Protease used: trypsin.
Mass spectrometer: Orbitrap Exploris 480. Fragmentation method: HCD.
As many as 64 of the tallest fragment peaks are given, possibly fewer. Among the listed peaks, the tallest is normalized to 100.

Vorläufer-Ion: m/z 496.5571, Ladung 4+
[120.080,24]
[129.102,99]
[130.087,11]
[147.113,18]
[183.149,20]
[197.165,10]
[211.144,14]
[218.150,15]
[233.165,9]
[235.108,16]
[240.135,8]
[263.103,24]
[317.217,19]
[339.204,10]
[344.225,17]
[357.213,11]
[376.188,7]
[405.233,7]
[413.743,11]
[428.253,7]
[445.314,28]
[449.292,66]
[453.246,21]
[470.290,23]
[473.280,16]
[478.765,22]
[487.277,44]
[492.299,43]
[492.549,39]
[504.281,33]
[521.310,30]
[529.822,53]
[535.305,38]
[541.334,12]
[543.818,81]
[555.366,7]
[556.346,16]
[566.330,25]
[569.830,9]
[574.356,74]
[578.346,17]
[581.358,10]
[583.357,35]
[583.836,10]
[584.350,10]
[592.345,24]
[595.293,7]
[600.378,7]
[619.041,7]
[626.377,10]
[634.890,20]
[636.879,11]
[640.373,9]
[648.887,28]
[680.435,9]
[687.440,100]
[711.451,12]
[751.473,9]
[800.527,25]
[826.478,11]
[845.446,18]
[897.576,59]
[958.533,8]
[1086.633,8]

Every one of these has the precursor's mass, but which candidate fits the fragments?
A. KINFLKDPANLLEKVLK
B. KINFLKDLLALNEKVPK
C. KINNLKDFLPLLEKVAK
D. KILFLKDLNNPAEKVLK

It's C: KINNLKDFLPLLEKVAK.

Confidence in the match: 0.99
Fragment assignments:
687.44,y6
129.10,y1-H2O
543.82,b9(2+)
574.36,y5
449.29,y8(2+)
897.58,y8
487.28,b8(2+)
492.30,precursor-NH3(4+)
492.55,precursor-NH3(4+) M+1
535.31,b9-NH3(2+)
583.36,b5
504.28,int LKDF
445.31,y4
648.89,b11(2+)
800.53,y7
566.33,b5-NH3
592.35,b10(2+)
263.10,int DF
120.08,F immonium
478.77,b8-NH3(2+)
453.25,b4-NH3
183.15,int LP-CO
317.22,y3
147.11,y1
344.23,y6(2+)
556.35,y5-H2O
235.11,int DF-CO
218.15,y2
211.14,int LP
711.45,b6
413.74,b7(2+)
357.21,int LKD
130.09,y1-NH3
636.88,y11(2+)
826.48,b7
583.84,b10-NH3(2+)
339.20,b3-NH3
680.44,int PLLEKV
640.37,b11-NH3(2+)
1086.63,b9
428.25,int EKVA
555.37,a5
405.23,b7-NH3(2+)
619.04,y16(3+)
376.19,int DFL